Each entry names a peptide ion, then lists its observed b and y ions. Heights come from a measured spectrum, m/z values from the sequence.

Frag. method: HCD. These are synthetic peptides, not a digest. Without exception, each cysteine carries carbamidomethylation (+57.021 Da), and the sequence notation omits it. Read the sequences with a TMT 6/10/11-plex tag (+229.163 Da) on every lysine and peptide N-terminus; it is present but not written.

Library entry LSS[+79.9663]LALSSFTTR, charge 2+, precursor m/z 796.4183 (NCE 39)
175.119 72 y1
276.167 15 y2
343.254 100 b1
377.214 10 y3
430.286 34 b2
524.283 8 y4
611.315 12 y5
698.347 23 y6
781.406 16 b5
811.431 17 y7
882.468 24 y8
894.490 5 b6
995.552 23 y9

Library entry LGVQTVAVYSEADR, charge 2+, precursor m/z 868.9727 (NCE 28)
175.119 100 y1
343.254 47 b1
361.183 35 y3
400.276 19 b2
499.344 42 b3
627.403 20 b4
728.450 26 b5
827.519 21 b6
898.556 29 b7
910.427 35 y8
997.624 26 b8
1009.495 11 y9
1110.543 27 y10
1238.601 21 y11
1376.762 18 b11
1394.691 46 y13
1562.826 26 b13

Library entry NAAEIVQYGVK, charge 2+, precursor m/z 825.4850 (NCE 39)
344.213 46 b1
376.276 66 y1
415.250 43 b2
475.344 13 y2
486.287 35 b3
532.366 38 y3
615.330 100 b4
695.429 26 y4
728.414 50 b5
823.488 15 y5
827.482 28 b6
922.556 12 y6
955.541 14 b7
1035.640 5 y7
1118.604 3 b8
1164.683 3 y8
1175.626 2 b9
1235.720 3 y9

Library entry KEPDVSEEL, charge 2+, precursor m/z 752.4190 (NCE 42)
132.102 4 y1
464.779 100 b4²⁺
514.313 11 b5²⁺
557.829 14 b6²⁺
587.428 6 b1
622.350 11 b7²⁺
686.872 3 b8²⁺
716.471 5 b2
928.550 10 b4
1027.619 1 b5
1114.651 1 b6

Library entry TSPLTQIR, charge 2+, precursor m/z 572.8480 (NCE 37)
175.119 100 y1
288.203 9 y2
331.218 16 b1
416.262 2 y3
418.250 21 b2
517.309 7 y4
628.387 33 b4
727.446 28 y6
729.434 28 b5
814.478 33 y7
857.493 40 b6

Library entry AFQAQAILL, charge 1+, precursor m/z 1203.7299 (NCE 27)
301.207 6 b1
448.276 9 b2
576.334 22 b3
647.371 24 b4
775.430 40 b5
846.467 70 b6
959.551 100 b7
1072.635 59 b8

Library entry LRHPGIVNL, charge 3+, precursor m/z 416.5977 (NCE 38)
132.102 17 y1
246.145 2 y2
250.181 3 b2²⁺
318.711 13 b3²⁺
343.254 3 b1
367.237 10 b4²⁺
395.748 100 b5²⁺
452.290 68 b6²⁺
499.355 11 b2
501.824 15 b7²⁺
558.846 29 b8²⁺
636.414 7 b3
790.489 5 b5
903.573 4 b6